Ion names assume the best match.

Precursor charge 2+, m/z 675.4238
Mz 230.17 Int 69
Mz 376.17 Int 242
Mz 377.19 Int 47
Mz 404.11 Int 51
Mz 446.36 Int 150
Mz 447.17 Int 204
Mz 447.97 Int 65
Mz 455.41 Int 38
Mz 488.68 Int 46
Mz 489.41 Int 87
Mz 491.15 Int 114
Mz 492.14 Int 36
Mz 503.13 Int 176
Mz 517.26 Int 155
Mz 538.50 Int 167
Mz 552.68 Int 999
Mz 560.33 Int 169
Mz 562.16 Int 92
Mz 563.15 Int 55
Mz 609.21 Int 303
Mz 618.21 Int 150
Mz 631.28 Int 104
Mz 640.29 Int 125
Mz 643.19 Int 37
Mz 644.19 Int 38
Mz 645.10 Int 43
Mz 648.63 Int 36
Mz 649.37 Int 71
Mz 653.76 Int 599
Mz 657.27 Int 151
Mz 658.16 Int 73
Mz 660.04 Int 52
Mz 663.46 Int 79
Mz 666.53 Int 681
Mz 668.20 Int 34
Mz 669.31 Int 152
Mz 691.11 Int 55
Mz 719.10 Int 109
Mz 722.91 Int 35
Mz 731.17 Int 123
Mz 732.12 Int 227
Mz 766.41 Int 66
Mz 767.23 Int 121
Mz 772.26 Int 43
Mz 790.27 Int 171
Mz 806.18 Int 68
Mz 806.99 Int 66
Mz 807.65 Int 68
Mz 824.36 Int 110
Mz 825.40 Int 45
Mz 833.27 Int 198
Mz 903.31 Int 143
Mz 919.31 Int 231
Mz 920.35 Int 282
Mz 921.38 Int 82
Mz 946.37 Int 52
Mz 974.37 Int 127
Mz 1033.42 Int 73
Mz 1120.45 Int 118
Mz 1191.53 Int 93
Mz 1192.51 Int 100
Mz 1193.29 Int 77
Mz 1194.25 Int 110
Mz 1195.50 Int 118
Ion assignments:
- y2 +AK[+229.1629], 447.17
- y3 +L, 560.33
- y4 +A, 631.28
- y5 +T, 732.12
- y6 +T, 833.27
- y8 +SL, 1033.42
- b2 +[+229.1629]-SS, 404.11
- b3 +L, 517.26
- b4 +T, 618.21
- b5 +T, 719.10
- b6 +A, 790.27
- b7 +L, 903.31
- b8 +A, 974.37
- b6-H2O, 772.26
- y1 or a2, 376.17
- parent-H2O++, 666.53
Shortlist:
#1 [+229.1629]-SSLTTALAK[+229.1629], probability 99%
Molecular formula: C54[13C]8H110N12[15N]2O18 | Calculated monoisotopic mass: 1348.8332 Da | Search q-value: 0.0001 | Observed mass: 1348.833 Da | Order taken from the database: none

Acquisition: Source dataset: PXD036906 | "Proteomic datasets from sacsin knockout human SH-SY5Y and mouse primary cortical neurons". The sample analysed here came from Mus musculus. Proteins were proteolysed with trypsin. Fragmented using CID. Fragment masses are of low resolution, good to about 0.5 m/z.